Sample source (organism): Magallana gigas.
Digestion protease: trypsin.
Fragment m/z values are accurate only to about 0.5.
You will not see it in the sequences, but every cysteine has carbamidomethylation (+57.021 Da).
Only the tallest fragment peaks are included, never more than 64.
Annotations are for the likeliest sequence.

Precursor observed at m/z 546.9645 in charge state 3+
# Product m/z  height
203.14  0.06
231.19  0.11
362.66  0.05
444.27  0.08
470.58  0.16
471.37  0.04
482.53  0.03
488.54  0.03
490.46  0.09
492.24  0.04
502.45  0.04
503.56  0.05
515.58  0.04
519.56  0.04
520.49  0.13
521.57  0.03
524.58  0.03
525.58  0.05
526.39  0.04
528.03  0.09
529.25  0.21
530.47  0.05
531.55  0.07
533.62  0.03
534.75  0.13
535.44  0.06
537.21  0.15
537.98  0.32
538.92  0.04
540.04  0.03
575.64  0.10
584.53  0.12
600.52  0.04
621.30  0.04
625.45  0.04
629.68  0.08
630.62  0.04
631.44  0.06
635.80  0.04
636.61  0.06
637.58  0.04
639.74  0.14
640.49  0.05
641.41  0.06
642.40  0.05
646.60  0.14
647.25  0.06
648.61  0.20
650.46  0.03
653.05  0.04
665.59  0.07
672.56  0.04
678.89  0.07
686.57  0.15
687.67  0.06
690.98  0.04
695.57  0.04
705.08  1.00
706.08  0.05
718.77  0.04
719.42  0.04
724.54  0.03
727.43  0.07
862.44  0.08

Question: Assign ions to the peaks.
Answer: [(520.49, "y9^2"), (584.53, "y10^2"), (648.61, "y11^2"), (705.08, "y12^2"), (231.19, "b2"), (203.14, "a2"), (470.58, "y12^3 or y8^2")]

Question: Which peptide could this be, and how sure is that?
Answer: TELQQVTDSHVLIR
Conf.: 0.99

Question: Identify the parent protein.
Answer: ER membrane protein complex subunit 3 (CGI_10028692, K1QVS1), residues 42 to 55.

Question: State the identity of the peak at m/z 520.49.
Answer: That peak, m/z 520.49, is y9^2: the last 9 residues (VTDSHVLIR), charge 2+.